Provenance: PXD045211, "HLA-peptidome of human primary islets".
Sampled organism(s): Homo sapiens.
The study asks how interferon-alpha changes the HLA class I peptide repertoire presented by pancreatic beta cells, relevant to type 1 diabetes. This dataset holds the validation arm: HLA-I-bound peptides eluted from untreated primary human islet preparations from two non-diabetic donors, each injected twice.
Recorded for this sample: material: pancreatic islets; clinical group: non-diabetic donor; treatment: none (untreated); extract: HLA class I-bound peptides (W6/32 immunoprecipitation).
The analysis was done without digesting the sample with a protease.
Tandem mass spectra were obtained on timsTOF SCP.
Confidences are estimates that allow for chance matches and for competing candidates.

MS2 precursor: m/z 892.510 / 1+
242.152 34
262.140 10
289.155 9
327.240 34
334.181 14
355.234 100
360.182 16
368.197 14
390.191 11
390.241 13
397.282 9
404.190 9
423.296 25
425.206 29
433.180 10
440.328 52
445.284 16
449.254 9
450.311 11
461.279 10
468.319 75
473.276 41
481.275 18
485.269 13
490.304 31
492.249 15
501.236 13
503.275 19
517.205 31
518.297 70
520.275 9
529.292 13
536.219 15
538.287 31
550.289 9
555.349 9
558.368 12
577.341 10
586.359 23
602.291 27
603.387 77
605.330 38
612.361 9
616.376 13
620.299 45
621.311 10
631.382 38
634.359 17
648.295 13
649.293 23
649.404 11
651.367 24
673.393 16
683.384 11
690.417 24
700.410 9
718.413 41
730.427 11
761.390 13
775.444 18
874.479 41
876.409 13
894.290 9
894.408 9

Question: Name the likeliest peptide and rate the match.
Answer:
1. GLALLYSGV (very high, 99%)

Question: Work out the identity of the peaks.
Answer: 242.152 = b3; 262.140 = y3; 327.240 = a4; 355.234 = b4; 390.241 = internal LLY; 425.206 = y4; 440.328 = a5; 450.311 = b5-H2O; 461.279 = internal ALLY; 468.319 = b5; 520.275 = y5-H2O; 538.287 = y5; 603.387 = a6; 631.382 = b6; 651.367 = y6; 690.417 = a7; 700.410 = b7-H2O; 718.413 = b7